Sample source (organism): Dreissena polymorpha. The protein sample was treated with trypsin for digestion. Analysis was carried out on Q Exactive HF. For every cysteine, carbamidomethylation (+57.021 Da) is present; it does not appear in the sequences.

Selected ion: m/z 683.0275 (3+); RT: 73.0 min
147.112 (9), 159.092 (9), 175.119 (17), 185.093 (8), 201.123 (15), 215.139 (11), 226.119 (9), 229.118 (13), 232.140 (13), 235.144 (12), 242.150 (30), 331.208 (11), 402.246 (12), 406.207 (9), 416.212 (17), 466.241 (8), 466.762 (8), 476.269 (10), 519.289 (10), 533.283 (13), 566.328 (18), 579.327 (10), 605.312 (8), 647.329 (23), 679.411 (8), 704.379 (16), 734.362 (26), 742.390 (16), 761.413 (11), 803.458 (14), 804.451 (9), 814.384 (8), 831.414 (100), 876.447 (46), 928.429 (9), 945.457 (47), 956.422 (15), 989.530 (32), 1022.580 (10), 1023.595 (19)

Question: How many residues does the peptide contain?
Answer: Length: 18 residues.

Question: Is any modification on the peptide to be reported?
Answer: No, none.

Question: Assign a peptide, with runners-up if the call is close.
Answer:
1. NKYLEIDLINPSNMAVGR: 99%

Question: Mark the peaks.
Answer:
mz,ion
831.414,y8
945.457,y9
876.447,b7
989.530,b8
734.362,y7
647.329,y6
416.212,y8^2
175.119,y1
201.123,int(ID-CO)
533.283,y5
232.140,y2
229.118,int(ID)
402.246,y4
761.413,b6
331.208,y3
519.289,b4
928.429,y9-NH3
406.207,b3
226.119,b2-NH3
814.384,y8-NH3
185.093,int(PS)

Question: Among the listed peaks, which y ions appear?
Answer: y1, y2, y3, y4, y5, y6, y7, y8 and y9.